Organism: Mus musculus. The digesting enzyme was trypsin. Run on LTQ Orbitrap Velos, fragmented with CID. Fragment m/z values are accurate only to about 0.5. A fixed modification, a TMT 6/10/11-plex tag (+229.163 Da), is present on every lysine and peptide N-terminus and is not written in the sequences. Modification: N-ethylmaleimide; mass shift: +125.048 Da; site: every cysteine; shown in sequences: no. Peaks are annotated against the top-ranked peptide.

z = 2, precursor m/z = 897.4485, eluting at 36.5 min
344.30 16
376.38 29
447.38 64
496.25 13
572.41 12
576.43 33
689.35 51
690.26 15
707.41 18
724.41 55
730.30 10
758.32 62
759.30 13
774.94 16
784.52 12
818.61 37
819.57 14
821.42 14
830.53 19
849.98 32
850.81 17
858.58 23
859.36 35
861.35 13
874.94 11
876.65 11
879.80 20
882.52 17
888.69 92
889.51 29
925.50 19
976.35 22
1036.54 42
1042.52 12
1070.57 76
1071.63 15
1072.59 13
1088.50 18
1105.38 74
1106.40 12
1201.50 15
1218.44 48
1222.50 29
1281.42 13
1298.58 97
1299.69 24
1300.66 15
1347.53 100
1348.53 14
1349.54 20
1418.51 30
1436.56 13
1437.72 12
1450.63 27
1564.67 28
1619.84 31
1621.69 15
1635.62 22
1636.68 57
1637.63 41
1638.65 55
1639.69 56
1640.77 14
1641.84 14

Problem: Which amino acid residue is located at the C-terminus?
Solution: Lysine, symbol K.

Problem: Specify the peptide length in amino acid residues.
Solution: 11 residues in total.

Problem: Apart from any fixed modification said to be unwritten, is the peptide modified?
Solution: Negative.

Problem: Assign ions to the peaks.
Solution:
- y1, 376.38
- y2, 447.38
- y3, 576.43
- y4, 689.35
- y5, 818.61
- y7, 1036.54
- y9, 1222.50
- y10, 1450.63
- b1, 344.30
- b2, 572.41
- b4, 758.32
- b6, 976.35
- b7, 1105.38
- b8, 1218.44
- b9, 1347.53
- b10, 1418.51
- b7-NH3, 1088.50
- b8-NH3, 1201.50
- a4, 730.30
- a5, 861.35
- precursor-H2O^2, 888.69
- y4 13C, 690.26
- b4 13C, 759.30
- y5 13C, 819.57
- b7 13C, 1106.40
- b9 13C, 1348.53

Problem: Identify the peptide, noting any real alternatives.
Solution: NCGEMSEIEAK
ID confidence: confident

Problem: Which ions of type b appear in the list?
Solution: b1, b2, b4, b6, b7, b8, b9 and b10.

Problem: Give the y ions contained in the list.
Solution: y1, y2, y3, y4, y5, y7, y9 and y10.

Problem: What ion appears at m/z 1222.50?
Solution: Identity of m/z 1222.50: y9 - the last 9 residues (GEMSEIEAK), charge 1+.

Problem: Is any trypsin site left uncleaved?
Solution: Zero.